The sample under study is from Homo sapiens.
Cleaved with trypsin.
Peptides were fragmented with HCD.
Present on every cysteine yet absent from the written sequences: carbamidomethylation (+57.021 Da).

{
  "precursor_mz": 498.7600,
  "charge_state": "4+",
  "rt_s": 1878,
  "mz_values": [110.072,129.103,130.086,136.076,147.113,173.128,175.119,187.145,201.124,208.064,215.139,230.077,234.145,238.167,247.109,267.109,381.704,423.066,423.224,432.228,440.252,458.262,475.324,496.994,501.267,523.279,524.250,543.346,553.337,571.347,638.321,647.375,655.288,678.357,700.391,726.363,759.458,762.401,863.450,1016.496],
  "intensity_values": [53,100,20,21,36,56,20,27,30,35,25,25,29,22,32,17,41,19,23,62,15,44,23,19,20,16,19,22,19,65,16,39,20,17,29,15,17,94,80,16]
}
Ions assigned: y1-H2O = 129.103, y7 = 762.401, y8 = 863.450, b5 = 571.347, y8++ = 432.228, int(VT-CO) = 173.128, b4 = 458.262, y7++ = 381.704, y6 = 647.375, y1 = 147.113, int(VT) = 201.124, b6 = 700.391, y2 = 234.145, int(LT-CO) = 187.145, int(ND) = 230.077, int(LT) = 215.139, y4 = 475.324, y8-H2O++ = 423.224, y4++ = 238.167, y1-NH3 = 130.086, b5-H2O = 553.337, b9 = 1016.496, y10-H2O++ = 523.279, b4-H2O = 440.252
Likeliest peptide: KVTELENDSLTN[+0.9840]GDLKSK
Confidence: firm
Mods: deamidation on N12 | Elemental formula: C83H142N22O34 | Theoretical neutral mass: 1991.0059 Da | Precursor mass error: +2.5 ppm | Explained intensity: 72% | From protein: Rab11 family-interacting protein 4 (RAB11FIP4, Q86YS3) | Protein positions: 350-367 | Taxon: Homo sapiens | Neutral mass: 1991.011 Da